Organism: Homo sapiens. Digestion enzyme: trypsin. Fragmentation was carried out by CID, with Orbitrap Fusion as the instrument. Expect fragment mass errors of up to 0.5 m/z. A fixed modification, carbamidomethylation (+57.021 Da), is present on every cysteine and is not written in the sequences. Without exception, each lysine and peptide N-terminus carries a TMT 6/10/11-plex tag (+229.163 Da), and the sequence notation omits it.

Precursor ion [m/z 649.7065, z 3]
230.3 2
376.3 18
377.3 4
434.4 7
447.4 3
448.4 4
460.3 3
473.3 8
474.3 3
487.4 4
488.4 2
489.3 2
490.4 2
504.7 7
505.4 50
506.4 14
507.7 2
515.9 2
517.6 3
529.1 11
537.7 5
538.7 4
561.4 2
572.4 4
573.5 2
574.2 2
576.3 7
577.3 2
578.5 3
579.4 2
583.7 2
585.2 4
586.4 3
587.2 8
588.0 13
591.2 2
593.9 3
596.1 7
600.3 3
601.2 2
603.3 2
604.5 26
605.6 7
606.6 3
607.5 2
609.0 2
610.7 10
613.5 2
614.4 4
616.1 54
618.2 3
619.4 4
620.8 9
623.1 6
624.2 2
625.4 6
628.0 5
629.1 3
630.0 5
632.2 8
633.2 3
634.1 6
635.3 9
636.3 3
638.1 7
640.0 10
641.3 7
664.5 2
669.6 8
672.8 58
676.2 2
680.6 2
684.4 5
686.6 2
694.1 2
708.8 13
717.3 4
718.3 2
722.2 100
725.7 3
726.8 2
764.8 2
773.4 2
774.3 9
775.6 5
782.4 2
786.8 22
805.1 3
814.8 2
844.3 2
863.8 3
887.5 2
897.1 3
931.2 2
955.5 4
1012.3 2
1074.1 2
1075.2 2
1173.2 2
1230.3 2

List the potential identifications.
NLQVCTEVGLVEK (confident, 99%)

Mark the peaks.
y1: 376.3
y1 iso1: 377.3
b6(2+): 473.3
y2-H2O: 487.4
y2: 505.4
y2 iso1: 506.4
b7-H2O(2+): 529.1
b8(2+) or y3-NH3: 587.2
y3: 604.5
y3 iso1: 605.6
b9(2+): 616.1
y9(2+): 632.2
b10(2+): 672.8
b4: 684.4
b11(2+): 722.2
y5: 774.3
b12(2+): 786.8

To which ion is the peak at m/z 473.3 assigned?
m/z 473.3 represents b6(2+), namely the first 6 residues (NLQVCT), charge 2+.